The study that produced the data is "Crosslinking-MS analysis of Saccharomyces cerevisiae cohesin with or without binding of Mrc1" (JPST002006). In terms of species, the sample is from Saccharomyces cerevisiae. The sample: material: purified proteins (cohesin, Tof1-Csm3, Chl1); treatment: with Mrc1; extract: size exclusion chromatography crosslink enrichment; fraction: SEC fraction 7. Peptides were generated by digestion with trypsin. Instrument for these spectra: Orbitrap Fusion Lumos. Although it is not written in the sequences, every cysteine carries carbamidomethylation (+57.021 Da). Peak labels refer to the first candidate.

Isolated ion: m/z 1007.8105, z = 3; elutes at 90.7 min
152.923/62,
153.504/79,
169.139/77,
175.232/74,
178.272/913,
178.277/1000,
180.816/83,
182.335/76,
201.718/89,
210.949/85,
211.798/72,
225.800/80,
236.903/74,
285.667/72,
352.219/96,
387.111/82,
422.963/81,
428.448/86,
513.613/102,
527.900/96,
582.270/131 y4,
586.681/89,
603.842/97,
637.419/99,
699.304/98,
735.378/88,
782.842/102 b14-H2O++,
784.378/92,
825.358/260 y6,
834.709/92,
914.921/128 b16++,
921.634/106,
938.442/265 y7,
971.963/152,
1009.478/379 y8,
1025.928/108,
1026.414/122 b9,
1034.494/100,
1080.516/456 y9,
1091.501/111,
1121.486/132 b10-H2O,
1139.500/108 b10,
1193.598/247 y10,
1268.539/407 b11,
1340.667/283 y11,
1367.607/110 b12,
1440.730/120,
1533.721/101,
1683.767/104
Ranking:
- DSHNEVQDTLEVQSVFIAALNECFQK	90%
Mods: only the fixed ones
Bonds covered: 11 of 25
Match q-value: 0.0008
Residues whose order the peaks leave open: D1-T9, Q13-V15, N21-E22, C23-K26